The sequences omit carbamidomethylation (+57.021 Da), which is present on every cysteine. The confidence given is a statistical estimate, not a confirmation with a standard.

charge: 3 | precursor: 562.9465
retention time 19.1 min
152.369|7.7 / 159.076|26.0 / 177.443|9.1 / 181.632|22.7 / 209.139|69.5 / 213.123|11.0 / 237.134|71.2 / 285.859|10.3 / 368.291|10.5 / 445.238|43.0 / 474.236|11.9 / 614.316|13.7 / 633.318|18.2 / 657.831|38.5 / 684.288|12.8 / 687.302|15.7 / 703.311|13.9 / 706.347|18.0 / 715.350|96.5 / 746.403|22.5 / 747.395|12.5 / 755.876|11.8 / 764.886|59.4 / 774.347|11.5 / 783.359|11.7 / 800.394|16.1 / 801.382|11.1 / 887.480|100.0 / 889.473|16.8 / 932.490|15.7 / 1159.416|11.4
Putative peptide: SAVDSASHSVLSTPSNK, probability 99%
Modifications: none; Calculated monoisotopic mass: 1685.8220 Da; Precursor mass error: -2.6 ppm; Share of listed intensity explained: 46%; Cleavages seen: 9 of 16; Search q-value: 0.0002; Neutral mass: 1685.818 Da
Annotated peaks:
| m/z | ion |
|---|---|
| 715.350 | y(14)++ |
| 764.886 | y(15)++ |
| 445.238 | y(4) |
| 657.831 | y(13)++ |
| 159.076 | b(2) |
| 746.403 | y(7) |
| 633.318 | y(6) |
| 706.347 | y(14)-H2O++ |
| 800.394 | y(16)++ |
| 932.490 | y(9) |
| 614.316 | y(12)++ |
| 755.876 | y(15)-H2O++ |

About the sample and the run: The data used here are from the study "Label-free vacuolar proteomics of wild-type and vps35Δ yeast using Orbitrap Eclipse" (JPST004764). Origin (species): Saccharomyces cerevisiae. Experimental condition: strain: BY4741; material: isolated vacuoles; genotype: vps35 deletion; time: stationary phase. Peptides were produced with trypsin as the protease. These are HCD spectra acquired on Orbitrap Eclipse.